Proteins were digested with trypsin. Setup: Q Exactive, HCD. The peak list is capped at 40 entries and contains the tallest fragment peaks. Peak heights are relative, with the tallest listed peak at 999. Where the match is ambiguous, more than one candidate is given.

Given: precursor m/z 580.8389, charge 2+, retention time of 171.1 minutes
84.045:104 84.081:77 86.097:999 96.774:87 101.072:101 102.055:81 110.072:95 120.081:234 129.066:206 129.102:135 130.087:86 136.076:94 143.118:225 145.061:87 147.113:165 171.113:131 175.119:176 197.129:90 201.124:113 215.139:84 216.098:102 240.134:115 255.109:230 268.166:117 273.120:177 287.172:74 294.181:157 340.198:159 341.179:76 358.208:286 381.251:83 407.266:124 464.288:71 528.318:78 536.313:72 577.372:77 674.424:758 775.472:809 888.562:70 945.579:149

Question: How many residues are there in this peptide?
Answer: It has 12 residues.

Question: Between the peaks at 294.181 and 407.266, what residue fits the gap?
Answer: The gap equals 113.085 and corresponds to leucine or isoleucine (L/I), which has a residue mass of 113.084.

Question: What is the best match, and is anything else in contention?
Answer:
* AGSGITPGLLFK (prob. 99%)

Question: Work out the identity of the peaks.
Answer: 84.08 (imm. K-NH3), 86.10 (imm. L/I), 101.07 (a2), 120.08 (imm. F), 129.07 (b2), 129.10 (y1-H2O), 130.09 (y1-NH3), 143.12 (int GI-CO), 145.06 (int GS), 147.11 (y1), 171.11 (int GI), 197.13 (int IT-H2O), 215.14 (int IT), 216.10 (b3), 255.11 (b4-H2O), 268.17 (int PGL), 273.12 (b4), 294.18 (y2), 381.25 (int PGLL), 407.27 (y3), 464.29 (y9-H2O 2+), 528.32 (int PGLLF), 536.31 (y11-H2O 2+), 577.37 (y5), 674.42 (y6), 775.47 (y7), 888.56 (y8), 945.58 (y9)